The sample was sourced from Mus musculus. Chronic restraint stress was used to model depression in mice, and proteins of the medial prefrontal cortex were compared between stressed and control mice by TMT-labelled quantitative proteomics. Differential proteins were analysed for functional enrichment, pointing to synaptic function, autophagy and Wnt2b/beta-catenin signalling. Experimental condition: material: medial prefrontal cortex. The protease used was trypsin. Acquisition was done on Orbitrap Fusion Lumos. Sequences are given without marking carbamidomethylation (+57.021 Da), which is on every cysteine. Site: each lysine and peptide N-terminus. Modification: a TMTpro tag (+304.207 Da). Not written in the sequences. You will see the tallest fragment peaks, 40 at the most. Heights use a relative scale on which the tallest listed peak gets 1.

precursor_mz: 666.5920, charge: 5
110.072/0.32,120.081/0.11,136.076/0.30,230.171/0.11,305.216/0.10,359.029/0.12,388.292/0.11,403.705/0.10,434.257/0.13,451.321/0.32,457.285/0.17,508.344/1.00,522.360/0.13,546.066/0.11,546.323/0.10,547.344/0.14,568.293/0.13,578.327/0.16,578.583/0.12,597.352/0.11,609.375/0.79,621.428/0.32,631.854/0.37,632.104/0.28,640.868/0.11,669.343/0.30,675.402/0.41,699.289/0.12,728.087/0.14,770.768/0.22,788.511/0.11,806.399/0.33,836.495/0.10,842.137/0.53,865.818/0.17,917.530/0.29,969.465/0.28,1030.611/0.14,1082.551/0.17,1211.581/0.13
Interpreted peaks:
- 451.321: y1
- 508.344: y2
- 621.428: y3
- 597.352: b7++
- 640.868: b8++
- 609.375: b10+++
- 770.768: b14+++
- 842.137: b16+++
- 865.818: b17+++
- 788.511: y5-NH3
- 631.854: b8-H2O++
- 699.289: PEEEVD internal
- 110.072: imm(H)
- 305.216: whole tag
Proposed peptides:
  RPIAQWHSLKPEEEVDALLGK (90%)
Theoretical neutral mass: 3327.9125 Da | Share of listed intensity explained: 50% | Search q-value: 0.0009 | Organism: Mus musculus | Residues whose order the peaks leave open: R1-H7, L9-K10, P11-E14, V15-D16
Probably co-isolated: ELQLELYHTVMYR [z=3] - b2 547.344, y4 568.293, y5 669.343, b3 675.402, y6 806.399, b5 917.530, y7 969.465, b6 1030.611, y8 1082.551